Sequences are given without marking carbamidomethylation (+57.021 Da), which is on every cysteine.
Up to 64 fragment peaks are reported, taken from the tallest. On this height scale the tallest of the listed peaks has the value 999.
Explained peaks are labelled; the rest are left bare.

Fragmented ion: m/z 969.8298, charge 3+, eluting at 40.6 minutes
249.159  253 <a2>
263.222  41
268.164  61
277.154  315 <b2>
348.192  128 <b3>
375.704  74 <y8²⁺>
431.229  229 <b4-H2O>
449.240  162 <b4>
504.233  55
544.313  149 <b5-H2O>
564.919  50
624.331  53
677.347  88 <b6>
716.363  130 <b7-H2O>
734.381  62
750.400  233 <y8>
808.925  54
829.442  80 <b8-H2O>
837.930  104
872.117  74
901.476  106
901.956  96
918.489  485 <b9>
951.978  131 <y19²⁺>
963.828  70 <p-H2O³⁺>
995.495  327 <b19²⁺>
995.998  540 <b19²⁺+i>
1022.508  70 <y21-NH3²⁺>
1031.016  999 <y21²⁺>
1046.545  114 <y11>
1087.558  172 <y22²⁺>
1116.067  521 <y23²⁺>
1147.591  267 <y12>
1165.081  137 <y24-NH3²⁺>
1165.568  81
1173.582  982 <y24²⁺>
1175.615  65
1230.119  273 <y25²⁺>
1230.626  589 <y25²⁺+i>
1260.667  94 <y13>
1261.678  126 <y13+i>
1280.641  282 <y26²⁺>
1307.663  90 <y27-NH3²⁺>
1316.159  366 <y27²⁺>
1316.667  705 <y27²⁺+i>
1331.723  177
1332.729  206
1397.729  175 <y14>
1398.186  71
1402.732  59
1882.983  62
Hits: {"IYATIDGIASTADAFHITQPAPGGVGAHR": "99%"}
Formula: C129H199N37O40; Matched intensity: 86%; Bond coverage: 15 of 28; Protein match: 3-oxoacyl-[acyl-carrier-protein] synthase 2 (fabF2, A0A0D8FRM2); Protein's organism: Ferrimicrobium acidiphilum; Precursor neutral mass: 2906.468 Da; Order taken from the database: I1-Y2, T11-F15, P20-A21, P22-R29

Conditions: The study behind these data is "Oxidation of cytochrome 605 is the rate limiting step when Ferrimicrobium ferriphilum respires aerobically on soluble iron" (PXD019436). Taxon: Ferrimicrobium acidiphilum DSM 19497. Experimental condition: strain: DSM 19497; material: cells. The digesting enzyme was trypsin. How were the spectra acquired? On Orbitrap Fusion, using HCD.